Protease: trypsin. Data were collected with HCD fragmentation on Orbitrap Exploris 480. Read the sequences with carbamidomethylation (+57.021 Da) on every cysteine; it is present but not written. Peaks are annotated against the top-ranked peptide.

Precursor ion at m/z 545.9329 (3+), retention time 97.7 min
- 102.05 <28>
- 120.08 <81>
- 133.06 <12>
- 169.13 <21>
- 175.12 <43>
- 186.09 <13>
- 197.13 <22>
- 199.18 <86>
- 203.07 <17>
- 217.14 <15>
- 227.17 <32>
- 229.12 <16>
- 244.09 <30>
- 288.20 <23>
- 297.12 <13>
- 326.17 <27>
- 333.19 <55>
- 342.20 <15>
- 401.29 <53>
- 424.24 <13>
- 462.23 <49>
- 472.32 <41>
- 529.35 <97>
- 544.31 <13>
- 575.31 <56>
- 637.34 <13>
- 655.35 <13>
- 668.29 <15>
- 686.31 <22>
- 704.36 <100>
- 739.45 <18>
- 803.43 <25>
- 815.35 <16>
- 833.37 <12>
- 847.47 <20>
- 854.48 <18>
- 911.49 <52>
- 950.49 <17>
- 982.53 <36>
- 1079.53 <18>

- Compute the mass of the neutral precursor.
  1634.777 Da = 3 × (m/z − 1.00728).

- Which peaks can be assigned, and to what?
  102.05 E immonium
120.08 F immonium
169.13 internal PV-CO
175.12 y1
197.13 internal PV
203.07 b2
229.12 internal VE
326.17 internal PVE
333.19 y3
342.20 internal VEL
462.23 y4
575.31 y5
668.29 b7-H2O
704.36 y6
803.43 y7
815.35 b8-H2O
833.37 b8
950.49 y8
1079.53 y9

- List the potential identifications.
  SDGTPVEFVELEGTR [almost certain]

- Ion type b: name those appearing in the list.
  b2 and b8.